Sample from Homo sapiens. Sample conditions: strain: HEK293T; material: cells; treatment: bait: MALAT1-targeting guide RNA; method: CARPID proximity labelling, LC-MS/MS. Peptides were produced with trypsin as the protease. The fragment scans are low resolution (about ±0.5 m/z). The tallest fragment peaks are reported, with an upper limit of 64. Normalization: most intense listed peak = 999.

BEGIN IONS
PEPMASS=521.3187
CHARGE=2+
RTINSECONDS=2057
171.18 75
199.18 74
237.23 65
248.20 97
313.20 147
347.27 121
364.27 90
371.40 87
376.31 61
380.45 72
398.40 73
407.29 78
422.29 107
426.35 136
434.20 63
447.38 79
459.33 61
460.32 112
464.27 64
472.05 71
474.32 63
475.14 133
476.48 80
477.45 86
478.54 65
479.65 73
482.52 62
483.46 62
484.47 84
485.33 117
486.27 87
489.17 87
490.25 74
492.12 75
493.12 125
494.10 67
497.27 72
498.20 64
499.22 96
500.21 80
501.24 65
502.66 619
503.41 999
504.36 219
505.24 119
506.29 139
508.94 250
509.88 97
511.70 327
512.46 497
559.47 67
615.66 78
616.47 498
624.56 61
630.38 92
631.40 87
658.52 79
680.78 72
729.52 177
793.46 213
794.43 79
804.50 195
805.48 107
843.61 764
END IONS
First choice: VVNLGVLAQ(deam)K (prob. 98%)
Mods: deamidation on Q9
Monoisotopic mass: 1040.6230 Da
Precursor mass error: -0.1 ppm
Bond coverage: 6 of 9
Protein match: WD repeat-containing protein 36 (WDR36, Q8NI36)
Location: 759-768
Observed mass: 1040.623 Da
Annotation: 347.27 [y3] | 460.32 [y4] | 559.47 [y5] | 616.47 [y6] | 729.52 [y7] | 843.61 [y8] | 422.29 [y8^2+] | 199.18 [b2] | 313.20 [b3] | 426.35 [b4] | 171.18 [a2] | 398.40 [a4] | 512.46 [parent-H2O^2+]